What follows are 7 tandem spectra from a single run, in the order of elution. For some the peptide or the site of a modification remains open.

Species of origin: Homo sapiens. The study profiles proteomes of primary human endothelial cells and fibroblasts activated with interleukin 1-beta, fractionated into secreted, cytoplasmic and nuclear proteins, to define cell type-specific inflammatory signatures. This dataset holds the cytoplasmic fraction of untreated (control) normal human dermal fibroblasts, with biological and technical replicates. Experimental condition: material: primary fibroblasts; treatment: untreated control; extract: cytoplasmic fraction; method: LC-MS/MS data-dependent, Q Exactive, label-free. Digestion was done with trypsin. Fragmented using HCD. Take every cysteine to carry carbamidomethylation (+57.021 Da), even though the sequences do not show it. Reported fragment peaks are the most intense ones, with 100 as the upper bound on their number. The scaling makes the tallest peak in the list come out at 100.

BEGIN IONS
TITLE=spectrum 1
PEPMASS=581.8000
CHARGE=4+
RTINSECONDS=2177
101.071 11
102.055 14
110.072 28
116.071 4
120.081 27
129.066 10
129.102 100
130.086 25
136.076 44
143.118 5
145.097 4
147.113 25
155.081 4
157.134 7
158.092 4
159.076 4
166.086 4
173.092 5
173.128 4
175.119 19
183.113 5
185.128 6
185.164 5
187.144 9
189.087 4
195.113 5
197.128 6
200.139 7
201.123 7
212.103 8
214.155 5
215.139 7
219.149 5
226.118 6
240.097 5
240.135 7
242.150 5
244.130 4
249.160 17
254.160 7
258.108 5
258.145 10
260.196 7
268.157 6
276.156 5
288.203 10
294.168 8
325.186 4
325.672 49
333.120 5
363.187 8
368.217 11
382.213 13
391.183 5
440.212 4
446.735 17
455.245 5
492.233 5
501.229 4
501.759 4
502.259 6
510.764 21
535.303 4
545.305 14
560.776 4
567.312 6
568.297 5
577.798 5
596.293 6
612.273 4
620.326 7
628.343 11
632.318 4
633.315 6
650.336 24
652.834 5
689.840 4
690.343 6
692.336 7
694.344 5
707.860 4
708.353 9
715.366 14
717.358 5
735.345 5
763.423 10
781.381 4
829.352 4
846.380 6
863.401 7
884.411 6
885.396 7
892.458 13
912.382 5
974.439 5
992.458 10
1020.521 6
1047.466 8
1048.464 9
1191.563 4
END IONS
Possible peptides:
  HRIQDLEQLAKEQDKESEK, near certain, 99%
Modified residues: none
Elemental formula: C97H162N30O36
Share of listed intensity explained: 53%
Cleavages seen: 16 of 18
Residues the ladder does not order: H1-R2, I3-Q4
Fragment matches: 101.071 is immonium Q, 102.055 is immonium E, 110.072 is immonium H, 129.102 is y1-18, 130.086 is y1-17, 147.113 is y1, 173.092 is y3-18(2+), 258.145 is y2-18, 268.157 is b4(2+), 276.156 is y2, 294.168 is b2, 325.672 is b5(2+), 363.187 is y3, 382.213 is b6(2+), 446.735 is b7(2+), 492.233 is y4, 501.229 is internal KEQD, 501.759 is b8-18(2+), 502.259 is b8-17(2+), 510.764 is b8(2+), 535.303 is b4, 560.776 is y9(2+), 567.312 is b9(2+), 596.293 is y10(2+), 620.326 is y5, 632.318 is b5-18, 633.315 is b5-17, 650.336 is b5, 652.834 is y11(2+), 707.860 is y12-18(2+), 708.353 is y12-17(2+), 735.345 is y6, 763.423 is b6, 781.381 is y13(2+), 846.380 is y7-17, 863.401 is y7, 892.458 is b7, 974.439 is y8-18, 992.458 is y8, 1020.521 is b8, 1191.563 is y10

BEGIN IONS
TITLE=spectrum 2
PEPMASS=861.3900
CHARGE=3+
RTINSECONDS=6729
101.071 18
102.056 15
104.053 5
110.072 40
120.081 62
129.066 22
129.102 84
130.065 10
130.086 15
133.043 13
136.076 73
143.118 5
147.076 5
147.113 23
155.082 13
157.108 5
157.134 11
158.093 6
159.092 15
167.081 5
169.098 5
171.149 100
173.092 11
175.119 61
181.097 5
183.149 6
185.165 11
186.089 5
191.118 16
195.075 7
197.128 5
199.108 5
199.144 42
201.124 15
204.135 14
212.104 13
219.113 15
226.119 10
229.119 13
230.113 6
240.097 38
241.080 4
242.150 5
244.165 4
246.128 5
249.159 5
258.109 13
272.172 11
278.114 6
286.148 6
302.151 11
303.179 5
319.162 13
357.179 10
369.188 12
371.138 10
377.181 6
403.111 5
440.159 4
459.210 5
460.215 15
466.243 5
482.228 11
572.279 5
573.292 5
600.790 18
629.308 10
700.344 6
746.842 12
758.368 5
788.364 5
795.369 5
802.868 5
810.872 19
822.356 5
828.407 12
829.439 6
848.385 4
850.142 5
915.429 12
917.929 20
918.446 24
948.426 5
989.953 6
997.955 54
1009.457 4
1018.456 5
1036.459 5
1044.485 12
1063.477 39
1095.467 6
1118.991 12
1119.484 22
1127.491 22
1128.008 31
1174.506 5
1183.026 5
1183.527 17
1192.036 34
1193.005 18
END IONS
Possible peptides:
  VVEQMCITQYERESQAYYQR via the M+1 peak, toss-up, 50%
  VVEQ(deam)MCITQYERESQAYYQR, toss-up, 40%
A deamidated peptide is hard to tell from a heavier isotope of the unmodified one.
Fragment matches for the first candidate: 101.071 is immonium Q, 102.056 is immonium E, 104.053 is immonium M, 133.043 is immonium C(cam), 136.076 is immonium Y, 157.108 is y1-18, 158.093 is y1-17, 171.149 is a2, 175.119 is y1, 199.144 is b2, 201.124 is internal VE-28, 212.104 is internal TQ-18, 229.119 is internal VE, 230.113 is internal TQ, 240.097 is internal EQ-18, 258.109 is internal EQ, 286.148 is y2-17, 303.179 is y2, 357.179 is internal VEQ, 466.243 is y3, 600.790 is y9(2+), 629.308 is y4, 700.344 is y5, 746.842 is y11(2+), 810.872 is y12(2+), 828.407 is y6, 915.429 is y7, 917.929 is y14(2+), 997.955 is y15(2+), 1044.485 is y8, 1063.477 is y16(2+), 1118.991 is y17-17(2+), 1119.484 is y17-17(2+) isotope, 1127.491 is y17(2+), 1183.026 is y18-18(2+), 1183.527 is y9-17, 1192.036 is y18(2+)

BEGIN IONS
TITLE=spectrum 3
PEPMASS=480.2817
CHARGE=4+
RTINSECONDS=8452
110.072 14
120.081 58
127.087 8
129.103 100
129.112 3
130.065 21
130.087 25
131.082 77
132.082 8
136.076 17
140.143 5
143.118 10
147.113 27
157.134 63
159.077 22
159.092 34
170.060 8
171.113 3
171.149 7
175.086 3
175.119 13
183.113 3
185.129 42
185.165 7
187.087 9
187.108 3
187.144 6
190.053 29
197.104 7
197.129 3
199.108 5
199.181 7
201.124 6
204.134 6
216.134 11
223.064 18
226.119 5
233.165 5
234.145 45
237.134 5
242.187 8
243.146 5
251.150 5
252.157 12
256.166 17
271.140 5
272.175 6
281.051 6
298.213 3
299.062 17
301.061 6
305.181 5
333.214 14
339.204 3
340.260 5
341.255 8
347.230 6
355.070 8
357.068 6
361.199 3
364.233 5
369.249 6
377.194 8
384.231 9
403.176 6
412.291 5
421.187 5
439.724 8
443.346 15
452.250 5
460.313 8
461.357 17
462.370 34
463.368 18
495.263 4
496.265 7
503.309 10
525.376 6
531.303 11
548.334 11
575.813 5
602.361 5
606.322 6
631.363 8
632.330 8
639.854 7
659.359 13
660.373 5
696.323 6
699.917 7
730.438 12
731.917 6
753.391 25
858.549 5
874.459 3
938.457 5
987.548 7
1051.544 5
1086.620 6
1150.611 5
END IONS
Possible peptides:
  SALALAIKVLNKTM(ox)DVSK, near certain, 99%
Modified residues: oxidation on M14
Elemental formula: C84H152N22O26S
Share of listed intensity explained: 34%
Cleavages seen: 10 of 17
Residues the ladder does not order: S1-A2, L3-L5, A6-I7, N11-K12, T13-D15
Fragment matches: 129.103 is y1-18, 130.087 is y1-17, 131.082 is a2, 147.113 is y1, 159.077 is b2, 216.134 is y2-18, 234.145 is y2, 256.166 is internal ALA, 298.213 is internal LAL, 333.214 is y3, 341.255 is internal IKV, 369.249 is internal ALAL, 412.291 is internal AIKV, 575.813 is y10(2+), 639.854 is y11(2+), 696.323 is y6, 699.917 is y13-64(2+), 731.917 is y13(2+), 874.459 is y8-64, 938.457 is y8, 987.548 is y9-64, 1051.544 is y9, 1086.620 is y10-64, 1150.611 is y10
Likely interfering peptide: GRLGFQVWLKNGVILSK/4 at m/z 479.54, with 347.230 is y3, 460.313 is y4, 531.303 is b5, 659.359 is b6

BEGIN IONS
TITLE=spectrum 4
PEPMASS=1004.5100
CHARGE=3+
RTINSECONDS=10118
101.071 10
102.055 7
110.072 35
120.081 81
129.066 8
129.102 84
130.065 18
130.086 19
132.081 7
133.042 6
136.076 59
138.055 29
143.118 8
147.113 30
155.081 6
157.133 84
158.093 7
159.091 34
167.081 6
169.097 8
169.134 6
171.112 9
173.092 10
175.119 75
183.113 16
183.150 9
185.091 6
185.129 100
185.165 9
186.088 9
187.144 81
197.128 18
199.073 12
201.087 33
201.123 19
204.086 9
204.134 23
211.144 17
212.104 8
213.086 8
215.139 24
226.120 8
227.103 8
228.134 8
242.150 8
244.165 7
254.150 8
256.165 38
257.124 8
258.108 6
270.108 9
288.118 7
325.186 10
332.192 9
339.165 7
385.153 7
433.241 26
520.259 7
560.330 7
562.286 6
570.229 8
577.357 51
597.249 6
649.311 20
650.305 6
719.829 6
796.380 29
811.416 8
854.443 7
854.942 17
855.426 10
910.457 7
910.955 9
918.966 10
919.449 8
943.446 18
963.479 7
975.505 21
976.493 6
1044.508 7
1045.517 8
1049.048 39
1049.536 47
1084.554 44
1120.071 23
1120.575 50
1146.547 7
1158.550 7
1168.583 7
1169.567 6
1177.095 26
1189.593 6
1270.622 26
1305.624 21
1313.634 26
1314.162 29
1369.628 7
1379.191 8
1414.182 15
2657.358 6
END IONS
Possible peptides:
  ALAESWNAAFLESSAKENQTAVDVFRR via the M+1 peak, likely, 75%
  ALAESWN(deam)AAFLESSAKENQTAVDVFRR, long shot, 10%
A deamidated peptide is hard to tell from a heavier isotope of the unmodified one.
Fragment matches for the first candidate: 101.071 is immonium Q, 102.055 is immonium E, 120.081 is immonium F, 157.133 is a2, 158.093 is y1-17, 159.091 is immonium W, 175.119 is y1, 185.129 is b2, 256.165 is b3, 257.124 is internal NAA, 270.108 is internal AES-18, 288.118 is internal AES, 560.330 is y4-17, 577.357 is y4, 854.443 is y15(2+), 854.942 is y15(2+) isotope, 910.457 is y16-17(2+), 910.955 is y16-17(2+) isotope, 918.966 is y16(2+), 975.505 is y17(2+), 1049.048 is y18(2+), 1084.554 is y19(2+), 1120.071 is y20(2+), 1120.575 is y20(2+) isotope, 1168.583 is y21-17(2+), 1177.095 is y21(2+)

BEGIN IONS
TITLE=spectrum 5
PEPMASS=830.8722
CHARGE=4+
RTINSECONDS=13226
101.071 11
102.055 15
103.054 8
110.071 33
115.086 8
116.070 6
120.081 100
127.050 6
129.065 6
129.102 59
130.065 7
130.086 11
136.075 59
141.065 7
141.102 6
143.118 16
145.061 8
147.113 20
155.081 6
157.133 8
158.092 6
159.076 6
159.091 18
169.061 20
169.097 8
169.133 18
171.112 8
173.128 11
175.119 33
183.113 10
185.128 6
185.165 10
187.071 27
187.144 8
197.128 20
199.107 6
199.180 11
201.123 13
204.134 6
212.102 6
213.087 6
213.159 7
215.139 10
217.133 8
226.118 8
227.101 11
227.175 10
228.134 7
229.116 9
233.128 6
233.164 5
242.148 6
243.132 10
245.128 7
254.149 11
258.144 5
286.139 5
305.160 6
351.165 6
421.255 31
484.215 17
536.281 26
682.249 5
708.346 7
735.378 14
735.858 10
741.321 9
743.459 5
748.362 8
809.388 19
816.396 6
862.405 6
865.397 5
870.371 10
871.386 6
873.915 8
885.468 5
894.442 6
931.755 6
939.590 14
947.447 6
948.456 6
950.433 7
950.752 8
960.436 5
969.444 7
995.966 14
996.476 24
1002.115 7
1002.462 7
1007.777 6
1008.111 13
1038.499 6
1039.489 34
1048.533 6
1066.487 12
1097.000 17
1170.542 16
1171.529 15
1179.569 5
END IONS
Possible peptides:
  EGLN(deam)GGGGGGSHFDSPFEFGFTFRNPDDVFR, near certain, 98%
Modified residues: deamidation on N4
Elemental formula: C149H202N40O48
Share of listed intensity explained: 41%
Cleavages seen: 17 of 30
Residues the ladder does not order: E1-G2, G6-H12, G20-R24, P26-D27, V29-F30
Fragment matches: 102.055 is a1, 110.071 is immonium H, 120.081 is immonium F, 158.092 is y1-17, 159.076 is a2, 169.061 is b2-18, 175.119 is y1, 187.071 is b2, 286.139 is internal GLN(deam), 305.160 is y2-17, 421.255 is y3, 536.281 is y4, 735.858 is y12(2+), 748.362 is y6, 809.388 is y13(2+), 862.405 is y7, 865.397 is y14-17(2+), 873.915 is y14(2+), 947.447 is y15(2+), 950.433 is y26(3+), 969.444 is y27(3+), 995.966 is y16(2+), 996.476 is y16(2+) isotope, 1007.777 is y28(3+), 1008.111 is y28(3+) isotope, 1039.489 is y17(2+), 1097.000 is y18(2+), 1170.542 is y19(2+)

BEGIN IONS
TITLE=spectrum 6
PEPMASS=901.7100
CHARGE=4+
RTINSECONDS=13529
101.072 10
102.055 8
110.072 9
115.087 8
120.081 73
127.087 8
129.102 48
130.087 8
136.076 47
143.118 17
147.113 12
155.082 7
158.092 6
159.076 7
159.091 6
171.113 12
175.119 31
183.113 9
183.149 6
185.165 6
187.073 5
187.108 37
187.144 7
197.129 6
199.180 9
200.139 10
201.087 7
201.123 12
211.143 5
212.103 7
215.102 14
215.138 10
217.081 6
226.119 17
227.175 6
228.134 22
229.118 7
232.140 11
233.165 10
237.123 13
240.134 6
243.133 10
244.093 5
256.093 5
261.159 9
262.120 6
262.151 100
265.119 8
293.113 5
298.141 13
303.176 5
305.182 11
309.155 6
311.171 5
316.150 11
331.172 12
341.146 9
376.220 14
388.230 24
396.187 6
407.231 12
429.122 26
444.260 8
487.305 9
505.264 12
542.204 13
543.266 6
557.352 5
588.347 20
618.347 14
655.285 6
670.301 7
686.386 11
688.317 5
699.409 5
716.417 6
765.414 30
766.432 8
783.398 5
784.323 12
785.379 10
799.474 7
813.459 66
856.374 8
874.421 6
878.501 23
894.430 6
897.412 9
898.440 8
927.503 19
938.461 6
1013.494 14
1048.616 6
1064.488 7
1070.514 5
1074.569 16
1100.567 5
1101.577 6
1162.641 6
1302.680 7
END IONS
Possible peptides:
  LNSKPQDLTDAYGPPSNFLEIDIFNPQTVGVGR via the M+1 peak, very likely, 90%
Modified residues: none
Elemental formula: C161H248N42O52
Share of listed intensity explained: 41%
Cleavages seen: 11 of 32
Residues the ladder does not order: L1-N2, S3-D7, L8-G13, P14-I21, D22-I23, P26-Q27, T28-V29, G30-V31
Fragment matches: 101.072 is immonium Q, 102.055 is immonium E, 120.081 is immonium F, 136.076 is immonium Y, 158.092 is y1-17, 175.119 is y1, 200.139 is a2, 228.134 is b2, 232.140 is y2, 262.151 is b5-17(2+), 298.141 is b3-17, 341.146 is internal PQD, 388.230 is y4, 396.187 is internal PPSN, 407.231 is y8(2+), 588.347 is y6, 670.301 is internal PQDLTD, 783.398 is b7, 813.459 is y8, 927.503 is y9, 1074.569 is y10, 1100.567 is y20(2+), 1302.680 is y12
Likely interfering peptide: DVTYEEAKQFAEENGLLFLEASAK/3 at m/z 901.45, with 147.113 is y1, 215.102 is b2, 305.182 is y3, 316.150 is b3, 376.220 is y4, 505.264 is y5, 618.347 is y6, 765.414 is y7, 878.501 is y8, 1064.488 is b9, 1162.641 is y11

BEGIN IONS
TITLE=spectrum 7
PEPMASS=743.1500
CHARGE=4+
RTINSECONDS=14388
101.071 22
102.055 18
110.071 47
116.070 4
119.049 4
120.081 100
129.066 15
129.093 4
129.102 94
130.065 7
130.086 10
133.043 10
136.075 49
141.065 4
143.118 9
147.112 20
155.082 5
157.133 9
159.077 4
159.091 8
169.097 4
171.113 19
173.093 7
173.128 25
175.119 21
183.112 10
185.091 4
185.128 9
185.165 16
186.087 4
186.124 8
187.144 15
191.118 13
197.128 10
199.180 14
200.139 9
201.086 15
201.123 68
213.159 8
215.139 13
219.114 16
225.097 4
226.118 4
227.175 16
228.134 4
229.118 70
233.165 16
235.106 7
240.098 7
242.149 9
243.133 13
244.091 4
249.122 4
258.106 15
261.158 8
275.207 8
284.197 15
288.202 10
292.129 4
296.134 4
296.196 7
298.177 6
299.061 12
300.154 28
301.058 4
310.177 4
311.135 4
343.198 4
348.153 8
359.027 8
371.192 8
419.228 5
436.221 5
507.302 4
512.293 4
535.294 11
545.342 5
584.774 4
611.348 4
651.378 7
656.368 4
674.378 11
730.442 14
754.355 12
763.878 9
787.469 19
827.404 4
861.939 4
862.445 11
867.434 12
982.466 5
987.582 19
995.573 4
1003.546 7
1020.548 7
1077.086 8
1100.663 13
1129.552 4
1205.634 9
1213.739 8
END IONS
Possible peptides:
  VEAFLGAELCQ(deam)EAHSIILSILEQAAKK, very likely, 90%
  VEAFLGAELCQEAHSIILSILEQAAKK via the M+1 peak, long shot, 10%
A deamidated peptide is hard to tell from a heavier isotope of the unmodified one.
Modified residues: deamidation on Q11
Elemental formula: C132H217N33O42S
Share of listed intensity explained: 50%
Cleavages seen: 13 of 26
Residues the ladder does not order: V1-E2, F4-L5, G6-E8, C10-I16, S19-I20, Q23-A25
Fragment matches for the first candidate: 101.071 is immonium Q, 102.055 is immonium E, 110.071 is immonium H, 120.081 is immonium F, 129.102 is y1-18, 130.086 is y1-17, 133.043 is immonium C(cam), 147.112 is y1, 201.123 is a2, 229.118 is b2, 240.098 is internal GAE-18, 242.149 is internal LGA, 258.106 is internal GAE, 275.207 is y2, 296.134 is internal AHS, 300.154 is b3, 348.153 is internal EAF, 371.192 is internal LEQ, 545.342 is y5, 656.368 is y6-18, 674.378 is y6, 787.469 is y7, 987.582 is y9, 1020.548 is y18(2+), 1077.086 is y19(2+), 1100.663 is y10, 1205.634 is y22(2+), 1213.739 is y11